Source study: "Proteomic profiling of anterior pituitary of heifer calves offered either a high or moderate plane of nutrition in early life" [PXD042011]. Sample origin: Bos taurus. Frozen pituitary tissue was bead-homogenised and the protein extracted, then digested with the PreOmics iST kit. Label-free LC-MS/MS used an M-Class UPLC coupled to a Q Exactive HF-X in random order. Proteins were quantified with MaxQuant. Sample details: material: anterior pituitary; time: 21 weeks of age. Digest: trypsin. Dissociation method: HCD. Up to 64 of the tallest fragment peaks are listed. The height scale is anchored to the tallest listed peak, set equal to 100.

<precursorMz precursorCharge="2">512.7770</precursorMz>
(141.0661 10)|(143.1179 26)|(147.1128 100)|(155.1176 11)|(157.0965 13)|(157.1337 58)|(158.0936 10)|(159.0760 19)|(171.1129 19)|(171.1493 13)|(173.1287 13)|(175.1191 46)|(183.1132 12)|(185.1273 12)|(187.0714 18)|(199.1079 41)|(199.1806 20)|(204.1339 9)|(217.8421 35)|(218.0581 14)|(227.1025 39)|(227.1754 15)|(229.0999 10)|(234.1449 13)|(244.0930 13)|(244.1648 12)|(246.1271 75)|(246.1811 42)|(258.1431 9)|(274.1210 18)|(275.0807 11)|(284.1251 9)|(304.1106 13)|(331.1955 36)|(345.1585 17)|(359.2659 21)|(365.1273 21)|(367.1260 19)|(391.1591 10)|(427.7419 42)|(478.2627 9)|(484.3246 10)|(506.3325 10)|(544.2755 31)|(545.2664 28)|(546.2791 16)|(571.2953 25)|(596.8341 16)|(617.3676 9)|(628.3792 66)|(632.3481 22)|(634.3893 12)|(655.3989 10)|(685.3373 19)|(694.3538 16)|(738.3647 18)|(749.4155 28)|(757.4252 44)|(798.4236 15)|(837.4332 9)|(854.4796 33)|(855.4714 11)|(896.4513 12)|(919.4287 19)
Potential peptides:
- KGDFVFPSK (0.90)
Modifications: none; Molecular formula: C49H73N11O13; Calculated monoisotopic mass: 1023.5389 Da; Bond coverage: 5 of 8; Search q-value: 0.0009; Source protein: Putative helicase MOV-10 (MOV10, Q0V8H6); Residues: 602-610; Taxon: Bos taurus; Order taken from the database: G2-V5
Identified fragments: 147.1128 is y1, 234.1449 is y2, 284.1251 is b3-NH3, 331.1955 is y3, 478.2627 is y4, 694.3538 is b6, 896.4513 is y8